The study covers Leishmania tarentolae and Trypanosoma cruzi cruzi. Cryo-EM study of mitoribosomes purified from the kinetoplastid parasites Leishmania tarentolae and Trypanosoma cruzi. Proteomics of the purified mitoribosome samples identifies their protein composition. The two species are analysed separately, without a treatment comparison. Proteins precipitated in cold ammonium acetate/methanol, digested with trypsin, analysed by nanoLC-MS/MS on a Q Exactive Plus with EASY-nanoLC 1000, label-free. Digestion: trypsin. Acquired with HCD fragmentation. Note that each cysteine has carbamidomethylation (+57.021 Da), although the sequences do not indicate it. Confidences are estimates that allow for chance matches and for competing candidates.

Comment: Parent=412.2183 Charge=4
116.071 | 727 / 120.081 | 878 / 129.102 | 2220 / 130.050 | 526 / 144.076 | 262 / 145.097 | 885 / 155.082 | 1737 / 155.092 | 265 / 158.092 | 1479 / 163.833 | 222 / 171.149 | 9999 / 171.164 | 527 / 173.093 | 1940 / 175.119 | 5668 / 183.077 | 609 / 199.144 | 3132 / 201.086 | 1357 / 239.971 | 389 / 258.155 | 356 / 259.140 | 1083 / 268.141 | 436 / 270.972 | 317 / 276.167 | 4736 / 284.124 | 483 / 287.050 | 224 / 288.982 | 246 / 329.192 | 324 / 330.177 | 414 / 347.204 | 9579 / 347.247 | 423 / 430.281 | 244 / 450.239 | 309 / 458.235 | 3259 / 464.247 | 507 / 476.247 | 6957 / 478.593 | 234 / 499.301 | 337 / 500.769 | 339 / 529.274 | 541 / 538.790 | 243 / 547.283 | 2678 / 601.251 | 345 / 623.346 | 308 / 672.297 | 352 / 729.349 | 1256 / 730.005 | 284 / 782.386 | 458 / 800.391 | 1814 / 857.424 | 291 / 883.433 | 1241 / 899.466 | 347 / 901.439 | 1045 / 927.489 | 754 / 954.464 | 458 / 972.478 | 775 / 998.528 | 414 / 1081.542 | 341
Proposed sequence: VVKERDAEATAEATR
Probability: 0.99
Other contenders: none
Monoisotopic mass: 1644.8431 Da
Cleavages seen: 8 of 14
Stretches of unproven order: K3-E8
Peaks accounted for: 145.10 [int(AT-CO)], 155.08 [int(AT-H2O)], 158.09 [y(1)-NH3], 171.15 [a(2)], 173.09 [int(AT)], 175.12 [y(1)], 183.08 [int(AE-H2O)], 199.14 [b(2)], 201.09 [int(AE)], 258.16 [y(2)-H2O], 259.14 [y(2)-NH3], 276.17 [y(2)], 329.19 [y(3)-H2O], 330.18 [y(3)-NH3], 347.20 [y(3)], 458.24 [y(4)-H2O], 464.25 [b(8)^2+], 476.25 [y(4)], 529.27 [y(5)-H2O], 547.28 [y(5)], 901.44 [y(9)-H2O], 927.49 [b(8)], 998.53 [b(9)]